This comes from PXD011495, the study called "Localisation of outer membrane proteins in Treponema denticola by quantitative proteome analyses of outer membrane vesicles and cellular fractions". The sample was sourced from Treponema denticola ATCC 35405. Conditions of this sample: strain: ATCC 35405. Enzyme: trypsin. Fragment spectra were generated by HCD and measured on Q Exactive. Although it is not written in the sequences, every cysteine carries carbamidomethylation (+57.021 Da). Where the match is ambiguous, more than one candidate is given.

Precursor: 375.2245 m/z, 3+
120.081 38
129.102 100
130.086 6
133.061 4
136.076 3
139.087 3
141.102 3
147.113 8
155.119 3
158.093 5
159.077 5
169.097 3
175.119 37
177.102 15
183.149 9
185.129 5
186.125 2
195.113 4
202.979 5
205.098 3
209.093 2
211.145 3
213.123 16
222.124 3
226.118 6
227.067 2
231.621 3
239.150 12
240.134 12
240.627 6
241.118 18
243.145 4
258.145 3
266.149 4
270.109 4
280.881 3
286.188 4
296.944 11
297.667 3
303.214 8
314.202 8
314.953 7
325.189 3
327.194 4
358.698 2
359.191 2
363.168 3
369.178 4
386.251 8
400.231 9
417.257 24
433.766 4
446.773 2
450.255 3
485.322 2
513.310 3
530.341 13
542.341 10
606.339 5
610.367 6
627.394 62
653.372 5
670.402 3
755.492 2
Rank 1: (+26.02)-VDQKPINKR - good
Mods: an acetaldehyde adduct on the N-terminus
Theoretical neutral mass: 1122.6509 Da
Share of listed intensity explained: 45%
Precursor neutral mass: 1122.652 Da
Residues the ladder does not order: V1-D2
Interpreted peaks: 175.12 -> y1, 303.21 -> y2, 417.26 -> y3, 530.34 -> y4, 627.39 -> y5, 314.20 -> y5 2+, 755.49 -> y6, 241.12 -> b2, 369.18 -> b3, 297.67 -> b5 2+, 158.09 -> y1-NH3, 286.19 -> y2-NH3, 400.23 -> y3-NH3, 513.31 -> y4-NH3, 610.37 -> y5-NH3, 433.77 -> y7-NH3 2+, 240.13 -> b4-H2O 2+, 240.63 -> b4-NH3 2+, 213.12 -> a2, 183.15 -> internal PI-CO, 211.15 -> internal PI, 243.15 -> internal NK, 325.19 -> internal PIN